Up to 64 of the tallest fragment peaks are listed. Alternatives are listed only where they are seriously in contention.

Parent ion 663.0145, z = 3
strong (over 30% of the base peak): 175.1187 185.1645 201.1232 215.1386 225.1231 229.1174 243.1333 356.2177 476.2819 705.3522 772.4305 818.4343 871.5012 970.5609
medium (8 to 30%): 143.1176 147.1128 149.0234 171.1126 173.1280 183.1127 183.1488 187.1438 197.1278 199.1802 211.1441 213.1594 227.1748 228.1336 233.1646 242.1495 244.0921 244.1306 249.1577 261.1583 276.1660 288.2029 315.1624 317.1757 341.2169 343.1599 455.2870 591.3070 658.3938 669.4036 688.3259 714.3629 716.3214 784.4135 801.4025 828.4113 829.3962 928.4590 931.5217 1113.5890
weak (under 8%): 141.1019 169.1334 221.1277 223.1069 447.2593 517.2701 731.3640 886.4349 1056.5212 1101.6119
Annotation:
175.12: y1 +R
276.17: y2 +T
476.28: y4 +SL
591.31: y5 +D
705.35: y6 +N
818.43: y7 +L
931.52: y8 +L
229.12: b2 +DL
714.36: b6
928.46: b8 +VD
1056.52: b9 +Q
688.33: y6-NH3
801.40: y7-NH3
201.12: a2
187.14: int. LT-CO
197.13: int. LT-H2O
199.18: int. LI-CO
215.14: int. LT
227.17: int. LI
228.13: int. LN
242.15: int. QL
244.09: int. DQ
244.13: int. DK
341.22: int. LLN
343.16: int. VDQ
Assignment: DLIDKEVDQLLNDSLTR
Probability: 0.99
Modifications: none
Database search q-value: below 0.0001
Residues whose order the peaks leave open: D1-L2, I3-E6, V7-D8, S14-L15

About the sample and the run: The sample originates from Schistosoma mansoni. Experimental condition: material: male head; time: adult, 45 days after mouse infection; sex: male. For digestion, trypsin was used.